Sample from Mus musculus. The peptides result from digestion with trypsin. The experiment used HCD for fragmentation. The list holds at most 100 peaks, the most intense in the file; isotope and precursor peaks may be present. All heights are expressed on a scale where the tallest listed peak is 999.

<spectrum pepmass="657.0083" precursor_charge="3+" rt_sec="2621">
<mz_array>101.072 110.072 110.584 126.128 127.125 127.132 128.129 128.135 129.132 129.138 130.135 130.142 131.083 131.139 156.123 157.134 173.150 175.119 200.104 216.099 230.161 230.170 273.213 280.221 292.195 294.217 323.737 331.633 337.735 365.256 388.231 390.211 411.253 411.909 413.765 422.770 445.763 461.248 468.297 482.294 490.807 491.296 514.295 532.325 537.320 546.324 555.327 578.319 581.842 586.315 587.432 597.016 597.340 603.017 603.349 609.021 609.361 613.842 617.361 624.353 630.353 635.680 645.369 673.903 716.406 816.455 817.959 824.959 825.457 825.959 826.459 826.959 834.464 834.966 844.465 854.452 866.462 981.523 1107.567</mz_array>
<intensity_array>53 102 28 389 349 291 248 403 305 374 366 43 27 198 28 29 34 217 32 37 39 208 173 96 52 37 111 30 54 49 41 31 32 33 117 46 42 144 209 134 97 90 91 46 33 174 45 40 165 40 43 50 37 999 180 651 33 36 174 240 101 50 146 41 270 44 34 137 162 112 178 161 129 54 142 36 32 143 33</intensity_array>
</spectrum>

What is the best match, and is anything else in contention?
(+229.16)-K(+229.16)SM(+15.99)S(+79.97)HQAAIASQR, probability 0.98

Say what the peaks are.
101.072: immonium Q | 110.072: immonium H | 126.128: reporter ion | 127.125: reporter ion | 127.132: reporter ion | 128.129: reporter ion | 128.135: reporter ion | 129.132: reporter ion | 129.138: reporter ion | 130.135: reporter ion | 130.142: reporter ion | 131.139: reporter ion | 175.119: y1 | 230.170: cleaved tag | 294.217: b1^2 | 337.735: b2^2 | 390.211: y3 | 411.253: b3^2 | 445.763: b4-98^2 | 461.248: y4 | 514.295: b5-98^2 | 578.319: b6-98^2 | 587.432: b1 | 613.842: b7-98^2 | 624.353: prec-98^3 | 635.680: prec-64^3 | 645.369: y6 | 716.406: y7 | 826.459: y8-18 | 844.465: y8 | 981.523: y9

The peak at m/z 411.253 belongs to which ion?
The peak at m/z 411.253 is b3^2: the first 3 residues (KSM), charge 2+.